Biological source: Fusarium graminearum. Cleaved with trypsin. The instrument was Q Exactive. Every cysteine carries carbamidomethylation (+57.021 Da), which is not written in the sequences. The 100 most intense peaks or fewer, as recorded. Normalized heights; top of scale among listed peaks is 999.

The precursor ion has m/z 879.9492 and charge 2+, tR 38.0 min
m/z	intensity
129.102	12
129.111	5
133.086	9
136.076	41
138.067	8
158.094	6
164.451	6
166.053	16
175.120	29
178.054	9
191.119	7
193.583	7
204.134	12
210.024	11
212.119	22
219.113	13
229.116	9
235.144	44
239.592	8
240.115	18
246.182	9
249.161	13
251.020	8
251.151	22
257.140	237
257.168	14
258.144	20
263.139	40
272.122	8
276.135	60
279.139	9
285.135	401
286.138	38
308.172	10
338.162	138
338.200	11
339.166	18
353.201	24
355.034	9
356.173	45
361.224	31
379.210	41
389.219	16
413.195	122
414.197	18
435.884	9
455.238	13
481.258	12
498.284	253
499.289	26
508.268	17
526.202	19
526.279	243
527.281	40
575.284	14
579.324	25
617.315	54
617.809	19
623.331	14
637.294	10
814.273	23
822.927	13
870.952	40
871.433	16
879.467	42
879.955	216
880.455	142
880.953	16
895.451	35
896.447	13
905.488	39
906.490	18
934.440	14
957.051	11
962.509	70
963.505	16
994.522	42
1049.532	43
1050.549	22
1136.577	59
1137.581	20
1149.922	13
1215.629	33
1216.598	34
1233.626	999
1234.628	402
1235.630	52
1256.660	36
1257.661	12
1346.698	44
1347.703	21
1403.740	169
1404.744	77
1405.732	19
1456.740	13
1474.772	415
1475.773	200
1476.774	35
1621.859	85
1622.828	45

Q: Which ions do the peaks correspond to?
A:
- y12, 1233.626
- y15, 1474.772
- y12 iso1, 1234.628
- b2, 285.135
- a5, 498.284
- b5, 526.279
- a2, 257.140
- precursor^2, 879.955
- y15 iso1, 1475.773
- y14, 1403.740
- precursor^2 iso1, 880.455
- b3-H2O, 338.162
- b4, 413.195
- y14 iso1, 1404.744
- y9, 962.509
- FAG internal, 276.135
- y11, 1136.577
- y12^2, 617.315
- y12 iso2, 1235.630
- b3, 356.173
- y13, 1346.698
- y10, 1049.532
- imm(Y), 136.076
- precursor-H2O^2, 870.952
- b5 iso1, 527.281
- y8, 905.488
- b2 iso1, 286.138
- y15 iso2, 1476.774
- y12-NH3, 1216.598
- y1, 175.120
- a5 iso1, 499.289
- y5, 579.324
- y13 iso1, 1347.703
- a2 iso1, 258.144
- y11 iso1, 1137.581
- y8 iso1, 906.490
- b4 iso1, 414.197
- b3-H2O iso1, 339.166
- b5-H2O, 508.268
- FAGL internal, 389.219
- precursor^2 iso2, 880.953
- precursor-NH3^2, 871.433
- y9 iso1, 963.505
- b6, 623.331
- FA internal, 219.113
- FA-CO internal, 191.119
- y1-NH3, 158.094

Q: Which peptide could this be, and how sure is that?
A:
  HFAGLPSSGPQTGAYLR - high, 99%

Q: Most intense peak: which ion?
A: The signal at m/z 1233.626 corresponds to y12, namely the last 12 residues (PSSGPQTGAYLR), charge 1+.

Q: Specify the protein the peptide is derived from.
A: mitochondrial processing peptidase (FUG_LOCUS258044, A0A2H3HA38, Gibberella zeae), residues 241 to 257.

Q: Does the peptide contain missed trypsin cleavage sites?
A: No site was missed.

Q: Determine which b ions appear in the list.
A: b2, b3, b4, b5 and b6.